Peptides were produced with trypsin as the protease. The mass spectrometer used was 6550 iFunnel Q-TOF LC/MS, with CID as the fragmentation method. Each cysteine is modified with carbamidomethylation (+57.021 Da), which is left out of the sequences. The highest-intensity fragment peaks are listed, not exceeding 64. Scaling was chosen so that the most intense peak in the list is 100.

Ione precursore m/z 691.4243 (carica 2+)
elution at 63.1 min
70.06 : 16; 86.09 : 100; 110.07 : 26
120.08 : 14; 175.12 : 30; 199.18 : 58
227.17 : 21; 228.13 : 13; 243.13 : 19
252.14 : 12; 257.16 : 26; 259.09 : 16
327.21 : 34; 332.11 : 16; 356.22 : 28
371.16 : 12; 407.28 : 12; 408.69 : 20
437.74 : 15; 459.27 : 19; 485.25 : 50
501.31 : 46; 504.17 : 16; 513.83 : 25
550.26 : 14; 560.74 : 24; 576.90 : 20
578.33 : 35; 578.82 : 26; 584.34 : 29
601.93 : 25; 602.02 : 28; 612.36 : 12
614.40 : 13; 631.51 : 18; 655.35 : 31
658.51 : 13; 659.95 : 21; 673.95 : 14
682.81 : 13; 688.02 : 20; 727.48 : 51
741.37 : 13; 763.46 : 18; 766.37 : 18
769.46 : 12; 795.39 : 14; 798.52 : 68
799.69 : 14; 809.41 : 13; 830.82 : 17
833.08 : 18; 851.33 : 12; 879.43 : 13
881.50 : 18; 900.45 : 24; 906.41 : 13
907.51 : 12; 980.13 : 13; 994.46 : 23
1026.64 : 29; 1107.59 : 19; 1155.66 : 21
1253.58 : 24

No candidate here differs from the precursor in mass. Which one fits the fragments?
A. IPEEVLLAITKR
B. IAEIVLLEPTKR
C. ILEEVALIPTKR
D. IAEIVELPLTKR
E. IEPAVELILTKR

C
Matched ions (b and y): 1 for A, 2 for B, 13 for C, 4 for D and 2 for E.

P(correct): 0.99
What each peak is:
70.06 → Imm-P
86.09 → Imm-L/I
175.12 → y1
199.18 → a2
243.13 → int. LE
259.09 → int. EE
356.22 → b3
485.25 → b4
501.31 → y4
513.83 → y9²⁺
578.33 → y10²⁺
584.34 → b5
614.40 → y5
655.35 → b6
727.48 → y6
798.52 → y7
1026.64 → y9
1155.66 → y10